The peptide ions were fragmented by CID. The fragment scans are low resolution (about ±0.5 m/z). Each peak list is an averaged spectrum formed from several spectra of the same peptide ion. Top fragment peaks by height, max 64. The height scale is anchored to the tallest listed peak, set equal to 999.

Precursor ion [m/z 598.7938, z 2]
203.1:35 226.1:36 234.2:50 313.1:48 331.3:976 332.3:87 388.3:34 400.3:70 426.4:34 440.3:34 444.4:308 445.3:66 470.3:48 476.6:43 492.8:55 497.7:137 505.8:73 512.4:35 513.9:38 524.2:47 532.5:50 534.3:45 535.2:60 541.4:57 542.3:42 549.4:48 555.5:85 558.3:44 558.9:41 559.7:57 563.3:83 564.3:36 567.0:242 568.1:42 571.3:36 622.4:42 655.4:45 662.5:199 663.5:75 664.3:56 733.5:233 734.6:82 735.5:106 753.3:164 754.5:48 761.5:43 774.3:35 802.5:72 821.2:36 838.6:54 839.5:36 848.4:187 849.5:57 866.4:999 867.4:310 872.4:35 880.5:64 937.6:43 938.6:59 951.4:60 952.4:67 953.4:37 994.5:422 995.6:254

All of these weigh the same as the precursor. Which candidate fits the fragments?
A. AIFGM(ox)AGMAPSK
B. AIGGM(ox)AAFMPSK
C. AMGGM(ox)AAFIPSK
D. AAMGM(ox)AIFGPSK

(C)

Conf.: very high
Explained peaks: b9 866.4, y3 331.3, y10 994.5, b9 M+1 867.4, y4 444.4, y10 M+1 995.6, y7 733.5, y6 662.5, b9-H2O 848.4, b8 753.3, y10²⁺ 497.7, b8-H2O 735.5, y11²⁺ 563.3, y7 M+1 734.6, y6 M+1 663.5, y4 M+1 445.3, y8 880.5, b6 535.2, b9-H2O M+1 849.5, y2 234.2, y9 937.6, b2 203.1, y4-H2O 426.4